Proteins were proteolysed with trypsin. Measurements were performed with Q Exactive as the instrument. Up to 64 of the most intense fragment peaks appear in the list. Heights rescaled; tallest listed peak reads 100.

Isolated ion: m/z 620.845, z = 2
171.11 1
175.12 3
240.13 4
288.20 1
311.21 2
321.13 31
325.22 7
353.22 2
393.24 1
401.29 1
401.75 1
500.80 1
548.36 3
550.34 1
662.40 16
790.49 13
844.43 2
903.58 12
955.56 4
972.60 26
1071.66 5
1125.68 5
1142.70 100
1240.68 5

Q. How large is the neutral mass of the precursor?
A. 1239.675 Da. Working: subtract the proton mass 1.00728 from the m/z, then multiply by 2.

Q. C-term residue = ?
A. It is arginine (R).

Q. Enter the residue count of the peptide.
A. The peptide is 10 residues long.

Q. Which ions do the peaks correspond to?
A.
175.12	y1 +R
288.20	y2 +L
401.29	y3 +I
548.36	y4 +F
662.40	y5 +N
790.49	y6 +K
903.58	y7 +L
171.11	b2 +AV
972.60	y8-H3PO4
1071.66	y9-H3PO4
240.13	b3-H3PO4
353.22	b4-H3PO4
1240.68	precursor

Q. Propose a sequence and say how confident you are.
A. AVS[+79.9663]LKNFILR
Reliability: 0.99

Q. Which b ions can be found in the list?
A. b2.